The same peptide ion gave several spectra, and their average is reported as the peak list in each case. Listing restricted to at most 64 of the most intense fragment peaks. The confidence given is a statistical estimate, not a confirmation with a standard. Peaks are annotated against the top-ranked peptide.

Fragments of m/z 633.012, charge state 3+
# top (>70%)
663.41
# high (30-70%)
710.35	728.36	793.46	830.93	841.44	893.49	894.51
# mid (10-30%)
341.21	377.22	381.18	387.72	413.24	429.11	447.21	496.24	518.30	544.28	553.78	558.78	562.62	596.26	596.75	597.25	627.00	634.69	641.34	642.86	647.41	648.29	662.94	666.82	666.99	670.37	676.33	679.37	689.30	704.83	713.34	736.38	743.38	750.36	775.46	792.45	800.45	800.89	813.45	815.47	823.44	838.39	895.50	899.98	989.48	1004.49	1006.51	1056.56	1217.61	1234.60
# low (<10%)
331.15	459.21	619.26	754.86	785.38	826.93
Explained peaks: y3 (341.21) | y6 (663.41) | y7 (792.45) | y8 (893.49) | y9 (1056.56) | y15(2+) (830.93) | b4 (381.18) | b6 (641.34) | b7 (728.36) | b8 (841.44) | b9 (1004.49) | b11 (1234.60) | y7-18(2+) (387.72) | b7-18 (710.35) | b8-18 (823.44) | b10-18(2+) (544.28) | a8 (813.45) | parent-18(3+) (627.00) | y8 isotope (894.51) | y8 2nd isotope (895.50)
Matches:
- VHSGFLSLYTEPPKPPK (99%)
Molecular formula: C90H137N21O24; Theoretical neutral mass: 1896.0145 Da; Share of listed intensity explained: 50%; Bonds covered: 9 of 16

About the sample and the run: The sample was obtained from Zea mays. The fragmentation method was CID.